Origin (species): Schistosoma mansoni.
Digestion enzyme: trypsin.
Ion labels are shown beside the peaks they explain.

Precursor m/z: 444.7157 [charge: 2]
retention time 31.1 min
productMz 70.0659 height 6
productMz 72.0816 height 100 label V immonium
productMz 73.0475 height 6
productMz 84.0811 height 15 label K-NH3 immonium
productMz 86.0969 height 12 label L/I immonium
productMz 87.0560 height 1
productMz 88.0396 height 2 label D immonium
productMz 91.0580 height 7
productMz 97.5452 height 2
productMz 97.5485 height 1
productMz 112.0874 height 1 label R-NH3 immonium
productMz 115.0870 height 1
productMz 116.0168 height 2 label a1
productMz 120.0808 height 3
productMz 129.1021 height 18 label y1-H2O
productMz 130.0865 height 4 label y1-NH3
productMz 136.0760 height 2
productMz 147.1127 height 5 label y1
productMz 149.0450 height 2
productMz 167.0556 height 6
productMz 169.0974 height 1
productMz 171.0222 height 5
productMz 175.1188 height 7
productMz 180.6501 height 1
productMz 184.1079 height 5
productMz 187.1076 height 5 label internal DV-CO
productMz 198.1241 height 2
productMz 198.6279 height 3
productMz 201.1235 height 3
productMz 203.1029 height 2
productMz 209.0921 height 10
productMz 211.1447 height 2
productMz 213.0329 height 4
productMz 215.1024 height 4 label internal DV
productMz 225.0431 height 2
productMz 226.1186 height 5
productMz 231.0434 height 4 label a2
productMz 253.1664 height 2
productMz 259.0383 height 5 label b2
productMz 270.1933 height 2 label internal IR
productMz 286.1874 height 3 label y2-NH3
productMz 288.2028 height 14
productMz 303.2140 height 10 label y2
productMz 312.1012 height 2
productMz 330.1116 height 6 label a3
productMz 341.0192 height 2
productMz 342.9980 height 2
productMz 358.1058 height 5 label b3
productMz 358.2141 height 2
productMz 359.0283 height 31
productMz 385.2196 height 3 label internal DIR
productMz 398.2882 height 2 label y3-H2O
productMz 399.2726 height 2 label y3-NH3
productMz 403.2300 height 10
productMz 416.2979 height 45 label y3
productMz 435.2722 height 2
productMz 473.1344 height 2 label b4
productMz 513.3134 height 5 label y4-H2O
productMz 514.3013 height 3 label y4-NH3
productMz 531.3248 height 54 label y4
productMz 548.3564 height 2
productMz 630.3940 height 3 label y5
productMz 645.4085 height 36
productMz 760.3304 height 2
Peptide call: C(+39.99)DVDIRK (likely, 75%) / anything else (long shot, 25%)